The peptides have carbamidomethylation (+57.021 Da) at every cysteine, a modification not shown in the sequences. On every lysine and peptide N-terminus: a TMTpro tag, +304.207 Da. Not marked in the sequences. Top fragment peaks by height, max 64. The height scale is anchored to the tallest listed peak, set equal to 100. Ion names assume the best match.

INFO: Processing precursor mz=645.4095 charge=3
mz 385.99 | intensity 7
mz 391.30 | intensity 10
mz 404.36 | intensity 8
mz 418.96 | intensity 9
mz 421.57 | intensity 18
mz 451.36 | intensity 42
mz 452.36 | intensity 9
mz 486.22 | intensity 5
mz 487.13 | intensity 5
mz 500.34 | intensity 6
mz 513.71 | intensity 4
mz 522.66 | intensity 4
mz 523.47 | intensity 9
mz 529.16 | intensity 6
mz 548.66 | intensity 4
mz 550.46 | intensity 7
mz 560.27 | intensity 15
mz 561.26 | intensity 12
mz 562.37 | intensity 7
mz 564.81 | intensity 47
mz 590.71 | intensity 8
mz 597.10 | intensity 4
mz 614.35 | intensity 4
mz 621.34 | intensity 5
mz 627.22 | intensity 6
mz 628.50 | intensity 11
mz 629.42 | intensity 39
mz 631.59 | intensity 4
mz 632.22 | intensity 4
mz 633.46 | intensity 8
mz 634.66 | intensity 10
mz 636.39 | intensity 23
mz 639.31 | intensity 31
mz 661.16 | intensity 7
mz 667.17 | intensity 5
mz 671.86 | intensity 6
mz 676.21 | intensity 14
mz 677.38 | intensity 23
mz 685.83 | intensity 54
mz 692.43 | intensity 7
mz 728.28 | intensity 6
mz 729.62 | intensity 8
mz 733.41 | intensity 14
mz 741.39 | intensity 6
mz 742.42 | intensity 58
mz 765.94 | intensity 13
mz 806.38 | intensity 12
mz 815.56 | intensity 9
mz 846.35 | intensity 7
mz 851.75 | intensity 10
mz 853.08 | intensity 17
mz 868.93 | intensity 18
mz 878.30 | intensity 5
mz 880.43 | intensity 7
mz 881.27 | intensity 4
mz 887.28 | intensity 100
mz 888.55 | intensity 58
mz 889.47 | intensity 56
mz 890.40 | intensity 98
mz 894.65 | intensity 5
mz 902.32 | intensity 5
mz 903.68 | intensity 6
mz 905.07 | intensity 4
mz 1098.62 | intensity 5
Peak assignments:
404.36: b1
418.96: b2 2+
451.36: y1
452.36: y1 13C
564.81: b4 2+
629.42: b5 2+
639.31: parent-H2O 3+
677.38: y3
685.83: b6 2+
733.41: b7-H2O 2+
742.42: b7 2+
765.94: y7 2+
806.38: y4
1098.62: y6
Top hit: VKYEELLK (0.99)
Modified residues: only the fixed ones
Formula: C72[13C]21H155N13[15N]6O23
Calculated monoisotopic mass: 1933.2070 Da
Precursor error: -0.2 ppm
Share of listed intensity explained: 35%
Bonds covered: 6 of 7
Protein: Cerebellar degeneration-related protein 2 (CDR2, Q01850)
Taxon: Homo sapiens
Observed mass: 1933.207 Da
Residues whose order the peaks leave open: Y3-E4

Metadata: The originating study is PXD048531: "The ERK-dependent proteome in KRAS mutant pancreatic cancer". The sample analysed here came from Homo sapiens. Urea lysis, reduction/alkylation, LysC/trypsin digestion, TMTpro 16-plex labelling, high-pH RP fractionation (24 proteome fractions; Fe-NTA then TiO2 phosphoenrichment), nanoLC C18 120 min on Orbitrap Fusion Lumos, SPS-MS3 for proteome, HCD MS2 for phosphoproteome. Recorded for this sample: material: cultured cells; health: pancreatic ductal adenocarcinoma (KRAS mutant); extract: total peptides (global proteome); multiplexed conditions: SCH772984 1 uM vs vehicle (DMSO), 1 h and 24 h; fraction: 16. The peptides result from digestion with trypsin. Spectra were recorded on Orbitrap Fusion Lumos using CID fragmentation. Fragment m/z values are accurate only to about 0.5.